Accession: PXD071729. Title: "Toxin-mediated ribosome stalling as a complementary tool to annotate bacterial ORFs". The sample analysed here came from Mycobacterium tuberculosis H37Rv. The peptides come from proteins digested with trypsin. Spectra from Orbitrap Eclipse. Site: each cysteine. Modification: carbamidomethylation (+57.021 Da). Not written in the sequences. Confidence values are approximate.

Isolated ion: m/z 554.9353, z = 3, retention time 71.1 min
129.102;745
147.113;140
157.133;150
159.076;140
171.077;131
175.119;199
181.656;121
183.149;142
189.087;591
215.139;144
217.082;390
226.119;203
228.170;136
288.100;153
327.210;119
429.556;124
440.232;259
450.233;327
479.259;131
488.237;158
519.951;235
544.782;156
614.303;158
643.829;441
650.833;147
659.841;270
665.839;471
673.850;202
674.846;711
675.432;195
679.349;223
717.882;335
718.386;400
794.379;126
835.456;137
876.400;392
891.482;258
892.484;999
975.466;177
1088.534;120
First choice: SSMAPTLVFDHSSAGR - high, 90%
Modifications: none; Formula: C70H111N21O24S; Mass error: +0.6 ppm; Backbone bonds with an ion: 7 of 15; Protein: Probable gamma-glutamyltranspeptidase GgtB (Gamma-glutamyltransferase) (Glutamyl transpeptidase) (ggtB, P71750); Position in protein: 511-526; Order not fixed by the main ion series: S1-M3, P5-T6, F9-D10, H11-G15
Labelled peaks: {"y(1)": 175.119, "y(6)": 614.303, "y(8)": 876.400, "y(9)": 975.466, "y(9)(2+)": 488.237, "y(10)(2+)": 544.782, "y(12)(2+)": 643.829, "y(13)(2+)": 679.349, "b(3)-18": 288.100}